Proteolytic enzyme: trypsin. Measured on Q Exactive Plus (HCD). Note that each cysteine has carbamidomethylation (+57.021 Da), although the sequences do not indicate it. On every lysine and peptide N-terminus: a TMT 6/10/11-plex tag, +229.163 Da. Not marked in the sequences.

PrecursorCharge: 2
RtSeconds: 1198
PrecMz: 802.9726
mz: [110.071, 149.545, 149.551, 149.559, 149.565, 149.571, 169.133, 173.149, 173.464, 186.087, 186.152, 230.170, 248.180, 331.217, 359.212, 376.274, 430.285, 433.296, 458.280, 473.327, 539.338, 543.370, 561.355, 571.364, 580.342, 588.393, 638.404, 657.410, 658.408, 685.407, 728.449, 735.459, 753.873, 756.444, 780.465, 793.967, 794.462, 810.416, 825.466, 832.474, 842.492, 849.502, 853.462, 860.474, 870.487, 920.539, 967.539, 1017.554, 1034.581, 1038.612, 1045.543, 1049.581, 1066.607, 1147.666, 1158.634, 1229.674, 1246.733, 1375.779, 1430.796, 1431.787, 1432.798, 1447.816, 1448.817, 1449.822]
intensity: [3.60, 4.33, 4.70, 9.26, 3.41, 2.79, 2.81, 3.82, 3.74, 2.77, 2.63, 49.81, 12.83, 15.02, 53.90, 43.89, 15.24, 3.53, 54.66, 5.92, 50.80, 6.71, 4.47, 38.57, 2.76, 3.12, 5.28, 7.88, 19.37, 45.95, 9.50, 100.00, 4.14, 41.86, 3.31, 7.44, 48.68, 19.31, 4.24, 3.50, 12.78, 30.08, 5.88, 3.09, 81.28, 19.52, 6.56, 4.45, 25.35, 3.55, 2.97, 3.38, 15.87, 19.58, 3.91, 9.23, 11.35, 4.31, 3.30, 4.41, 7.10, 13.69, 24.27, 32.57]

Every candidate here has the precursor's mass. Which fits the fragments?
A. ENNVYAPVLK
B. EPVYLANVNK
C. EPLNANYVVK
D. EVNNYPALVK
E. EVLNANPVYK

E, EVLNANPVYK.

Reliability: 0.99
Ions assigned:
186.087 NA internal
230.170 cleaved tag
331.217 a(1)
359.212 b(1)
376.274 y(1)
430.285 a(2)
458.280 b(2)
539.338 y(2)
543.370 a(3)
571.364 b(3)
638.404 y(3)
657.410 a(4)
685.407 b(4)
728.449 a(5)
735.459 y(4)
756.444 b(5)
793.967 p-H2O++
794.462 p-NH3++
832.474 y(5)-NH3
842.492 a(6)
849.502 y(5)
853.462 b(6)-NH3
870.487 b(6)
920.539 y(6)
967.539 b(7)
1017.554 y(7)-NH3
1034.581 y(7)
1038.612 a(8)
1049.581 b(8)-NH3
1066.607 b(8)
1147.666 y(8)
1229.674 b(9)
1246.733 y(9)